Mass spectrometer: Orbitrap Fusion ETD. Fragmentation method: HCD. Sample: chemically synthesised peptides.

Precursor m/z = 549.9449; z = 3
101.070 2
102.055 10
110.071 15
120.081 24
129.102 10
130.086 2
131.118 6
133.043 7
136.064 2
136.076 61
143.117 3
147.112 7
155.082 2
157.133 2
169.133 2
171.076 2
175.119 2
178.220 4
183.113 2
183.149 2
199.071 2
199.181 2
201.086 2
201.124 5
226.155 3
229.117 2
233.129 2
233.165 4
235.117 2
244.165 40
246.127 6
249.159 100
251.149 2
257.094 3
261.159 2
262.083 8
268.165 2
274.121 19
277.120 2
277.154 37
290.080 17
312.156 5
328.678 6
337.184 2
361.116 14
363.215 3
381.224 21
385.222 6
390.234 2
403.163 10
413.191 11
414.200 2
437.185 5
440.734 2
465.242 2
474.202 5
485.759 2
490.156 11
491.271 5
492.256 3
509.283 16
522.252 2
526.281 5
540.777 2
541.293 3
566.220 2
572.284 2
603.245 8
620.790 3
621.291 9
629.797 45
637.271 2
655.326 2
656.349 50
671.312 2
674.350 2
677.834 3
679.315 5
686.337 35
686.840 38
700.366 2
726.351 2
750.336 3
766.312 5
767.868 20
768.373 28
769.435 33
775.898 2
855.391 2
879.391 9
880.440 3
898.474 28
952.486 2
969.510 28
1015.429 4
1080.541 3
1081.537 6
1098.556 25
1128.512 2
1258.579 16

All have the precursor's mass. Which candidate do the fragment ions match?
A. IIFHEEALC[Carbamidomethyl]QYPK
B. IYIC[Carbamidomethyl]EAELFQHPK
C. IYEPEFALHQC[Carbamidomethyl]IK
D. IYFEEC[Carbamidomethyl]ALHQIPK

Pick B, IYIC[Carbamidomethyl]EAELFQHPK. The matched b and y ions number 4 for A, 19 for B, 4 for C and 5 for D.

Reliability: 0.99
Annotated peaks: 101.070 immonium Q, 102.055 immonium E, 110.071 immonium H, 120.081 immonium F, 129.102 y1-H2O, 130.086 y1-NH3, 133.043 immonium C(cam), 136.076 immonium Y, 147.112 y1, 201.086 int. EA, 226.155 y2-H2O, 233.165 int. LF-CO, 235.117 int. HP, 244.165 y2, 246.127 int. IC[Carbamidomethyl]-CO, 249.159 a2, 261.159 int. LF, 262.083 int. C[Carbamidomethyl]E-CO, 274.121 int. IC[Carbamidomethyl], 277.154 b2, 290.080 int. C[Carbamidomethyl]E, 328.678 y5(2+), 361.116 int. C[Carbamidomethyl]EA, 363.215 y3-H2O, 381.224 y3, 385.222 y6(2+), 390.234 b3, 403.163 int. IC[Carbamidomethyl]E, 413.191 int. FQH, 414.200 int. FQH M+1, 437.185 int. YIC[Carbamidomethyl], 440.734 y7-H2O(2+), 474.202 int. IC[Carbamidomethyl]EA, 490.156 int. C[Carbamidomethyl]EAE, 491.271 y4-H2O, 492.256 y4-NH3, 509.283 y4, 526.281 int. LFQH, 540.777 y9-H2O(2+), 566.220 int. YIC[Carbamidomethyl]E, 620.790 y10-H2O(2+), 629.797 y10(2+), 656.349 y5, 679.315 b5, 686.337 y11(2+), 686.840 y11(2+) M+1, 767.868 y12(2+), 768.373 y12(2+) M+1, 769.435 y6, 879.391 b7, 898.474 y7, 952.486 y8-NH3, 969.510 y8, 1080.541 y9-H2O, 1081.537 y9-NH3, 1098.556 y9, 1258.579 y10